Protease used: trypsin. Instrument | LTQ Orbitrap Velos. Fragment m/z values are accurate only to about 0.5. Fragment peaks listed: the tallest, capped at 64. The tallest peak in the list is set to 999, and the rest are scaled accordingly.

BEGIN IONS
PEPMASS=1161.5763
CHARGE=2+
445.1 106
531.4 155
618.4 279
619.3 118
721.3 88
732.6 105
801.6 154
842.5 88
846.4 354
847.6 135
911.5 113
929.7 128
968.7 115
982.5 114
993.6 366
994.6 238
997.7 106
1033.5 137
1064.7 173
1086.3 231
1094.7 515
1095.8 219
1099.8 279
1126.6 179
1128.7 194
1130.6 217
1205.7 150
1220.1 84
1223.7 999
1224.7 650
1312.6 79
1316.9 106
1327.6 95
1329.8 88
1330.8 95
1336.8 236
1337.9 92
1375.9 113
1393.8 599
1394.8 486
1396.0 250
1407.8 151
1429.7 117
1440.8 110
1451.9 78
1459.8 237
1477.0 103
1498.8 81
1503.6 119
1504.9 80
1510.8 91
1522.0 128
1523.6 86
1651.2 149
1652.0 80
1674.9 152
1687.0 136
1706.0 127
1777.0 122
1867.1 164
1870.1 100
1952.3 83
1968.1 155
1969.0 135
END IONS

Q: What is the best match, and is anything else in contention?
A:
* LAAVTTDEQGIETFDISGALDR (prob. 0.99)

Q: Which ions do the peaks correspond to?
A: 531.4 = y5+ | 618.4 = y6+ | 619.3 = y6+ M+1 | 801.6 = b8+ | 846.4 = y8+ | 847.6 = y8+ M+1 | 911.5 = b9-H2O+ | 929.7 = b9+ | 968.7 = b10-H2O+ | 993.6 = y9+ | 994.6 = y9+ M+1 | 1094.7 = y10+ | 1095.8 = y10+ M+1 | 1099.8 = b11+ | 1205.7 = y11-H2O+ | 1223.7 = y11+ | 1224.7 = y11+ M+1 | 1312.6 = b13-NH3+ | 1329.8 = b13+ | 1336.8 = y12+ | 1337.9 = y12+ M+1 | 1393.8 = y13+ | 1394.8 = y13+ M+1 | 1459.8 = b14-NH3+ | 1522.0 = y14+ | 1687.0 = b16-H2O+ | 1867.1 = y17+ | 1968.1 = y18+ | 1969.0 = y18+ M+1

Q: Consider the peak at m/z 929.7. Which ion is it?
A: The m/z 929.7 peak is b9+, meaning the first 9 residues (LAAVTTDEQ), charge 1+.

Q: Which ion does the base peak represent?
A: m/z 1223.7 is labelled y11+, which refers to the last 11 residues (ETFDISGALDR), charge 1+.